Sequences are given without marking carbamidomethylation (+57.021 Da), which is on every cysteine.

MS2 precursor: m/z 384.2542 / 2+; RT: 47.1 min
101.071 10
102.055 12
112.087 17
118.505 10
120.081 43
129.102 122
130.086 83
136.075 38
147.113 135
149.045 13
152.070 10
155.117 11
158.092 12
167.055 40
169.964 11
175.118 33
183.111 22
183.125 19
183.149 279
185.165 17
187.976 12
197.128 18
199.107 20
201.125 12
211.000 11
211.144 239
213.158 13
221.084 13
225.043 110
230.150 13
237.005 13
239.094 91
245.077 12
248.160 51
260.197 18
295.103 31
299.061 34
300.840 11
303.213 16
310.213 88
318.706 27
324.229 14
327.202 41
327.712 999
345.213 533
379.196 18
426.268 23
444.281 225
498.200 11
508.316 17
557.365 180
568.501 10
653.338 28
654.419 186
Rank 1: LPIVPTK
Reliability: very strong, 99%
Theoretical neutral mass: 766.4953 Da
Matched intensity: 82%
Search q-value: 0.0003
Precursor neutral mass: 766.494 Da
Marked peaks:
* 147.113 = y1
* 248.160 = y2
* 345.213 = y3
* 444.281 = y4
* 557.365 = y5
* 654.419 = y6
* 327.712 = y6²⁺
* 211.144 = b2
* 324.229 = b3
* 129.102 = y1-H2O
* 130.086 = y1-NH3
* 230.150 = y2-H2O
* 327.202 = y3-H2O
* 426.268 = y4-H2O
* 318.706 = y6-H2O²⁺
* 183.149 = a2
* 185.165 = internal IV-CO
* 197.128 = internal VP
* 199.107 = internal PT
* 213.158 = internal IV
* 310.213 = internal PIV
* 508.316 = internal PIVPT

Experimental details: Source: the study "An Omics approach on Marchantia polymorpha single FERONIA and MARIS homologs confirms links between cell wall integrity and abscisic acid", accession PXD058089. The origin of the sample is Marchantia polymorpha. Conditions of this sample: run type: fraction series; material: thallus with rhizoids; pooled conditions: Tak-1, Tak-2, Mpfer-1, Mpmri-1; extract: strong cation exchange fractionation; fraction: SCX fraction 6. Digestion was done with trypsin. Fragment spectra were generated by HCD and measured on Q Exactive Plus.